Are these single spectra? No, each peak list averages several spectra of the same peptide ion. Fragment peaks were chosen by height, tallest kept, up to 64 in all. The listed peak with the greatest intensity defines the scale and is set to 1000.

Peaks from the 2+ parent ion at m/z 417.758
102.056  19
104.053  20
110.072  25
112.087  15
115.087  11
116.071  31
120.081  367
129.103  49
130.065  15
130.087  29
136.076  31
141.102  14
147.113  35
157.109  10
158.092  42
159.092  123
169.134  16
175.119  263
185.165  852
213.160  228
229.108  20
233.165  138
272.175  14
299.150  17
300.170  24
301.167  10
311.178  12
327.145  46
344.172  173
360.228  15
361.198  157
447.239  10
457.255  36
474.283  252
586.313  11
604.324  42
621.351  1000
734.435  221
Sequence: VIFLTNK
Probability: 95%
Molecular formula: C40H67N9O10 | Calculated monoisotopic mass: 833.5011 Da | Share of listed intensity explained: 37% | Bonds covered: 3 of 6 | Order not shown by the fragments: V1-I2, L4-N6
Marked peaks: 120.081 (Imm-F) | 129.103 (y1-H2O) | 130.087 (y1-NH3) | 147.113 (y1) | 185.165 (a2) | 213.160 (b2) | 360.228 (b3) | 604.324 (y5-H2O)

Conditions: The sample is from Escherichia coli. Fragmentation was carried out by HCD.